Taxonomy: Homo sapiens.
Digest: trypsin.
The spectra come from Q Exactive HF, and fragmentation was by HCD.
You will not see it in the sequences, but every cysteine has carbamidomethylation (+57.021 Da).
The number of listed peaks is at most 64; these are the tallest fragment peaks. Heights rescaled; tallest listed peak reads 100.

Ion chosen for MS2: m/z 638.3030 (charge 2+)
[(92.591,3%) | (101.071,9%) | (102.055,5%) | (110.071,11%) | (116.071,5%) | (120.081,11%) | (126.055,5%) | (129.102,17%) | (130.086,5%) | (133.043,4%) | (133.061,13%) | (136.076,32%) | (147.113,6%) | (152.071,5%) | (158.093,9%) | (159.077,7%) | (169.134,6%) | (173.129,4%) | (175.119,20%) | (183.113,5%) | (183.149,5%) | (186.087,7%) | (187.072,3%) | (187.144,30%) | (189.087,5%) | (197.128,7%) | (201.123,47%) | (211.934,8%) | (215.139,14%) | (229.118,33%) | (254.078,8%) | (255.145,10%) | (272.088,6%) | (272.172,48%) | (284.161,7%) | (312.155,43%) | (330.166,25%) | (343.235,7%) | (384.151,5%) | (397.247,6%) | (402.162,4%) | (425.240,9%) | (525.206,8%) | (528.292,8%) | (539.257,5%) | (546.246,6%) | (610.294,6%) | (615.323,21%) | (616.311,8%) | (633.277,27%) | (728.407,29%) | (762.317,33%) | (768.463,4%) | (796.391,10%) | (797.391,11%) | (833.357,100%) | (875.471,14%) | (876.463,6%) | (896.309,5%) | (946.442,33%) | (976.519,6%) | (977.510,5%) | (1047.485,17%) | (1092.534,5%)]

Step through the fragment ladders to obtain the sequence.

The precursor ion (m/z 638.3030, charge 2+) has a neutral mass of 1274.591 Da.

y series read C-terminus first; origin at water plus a proton (19.018):
y1 175.119: +156.101 = R
y2 272.172: +97.053 = P
y4 546.246: +274.074 = maybe C(+57.02) + N; order not shown
y5 633.277: +87.031 = S
y6 762.317: +129.040 = E
y7 833.357: +71.040 = A
y8 946.442: +113.085 = L/I
y9 1047.485: +101.043 = T
Taking the last y ion from MH+ leaves 228.11 = maybe D + L/I, or E + V; order not shown

b series, N-terminal end first, starting from the mass of a proton (1.007):
b2 229.118: +228.111 = maybe D + L/I, or E + V, or M + P; order not shown
b3 330.166: +101.048 = T

Reading, N- to C-terminus: [gap 228.111]TLAES[gap 274.074]PR (unresolved stretches are given as masses). L = Leu or Ile.

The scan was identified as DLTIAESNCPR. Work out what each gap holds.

DL weighs 228.111, for the gap of 228.111.
NC(+57.02) weighs 274.074, for the gap of 274.074.
Calculated mass 1274.593 Da; observed 1274.591 Da.

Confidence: 0.99
Peak labels: 102.06 [immonium E]; 133.04 [immonium C(cam)]; 158.09 [y(1)-NH3]; 175.12 [y(1)]; 187.14 [int. LT-CO]; 197.13 [int. LT-H2O]; 201.12 [a(2)]; 215.14 [int. LT]; 229.12 [b(2)]; 255.15 [y(2)-NH3]; 272.17 [y(2)]; 312.16 [b(3)-H2O]; 330.17 [b(3)]; 402.16 [int. AESN]; 425.24 [b(4)-H2O]; 546.25 [y(4)]; 633.28 [y(5)]; 762.32 [y(6)]; 833.36 [y(7)]; 946.44 [y(8)]; 1047.49 [y(9)]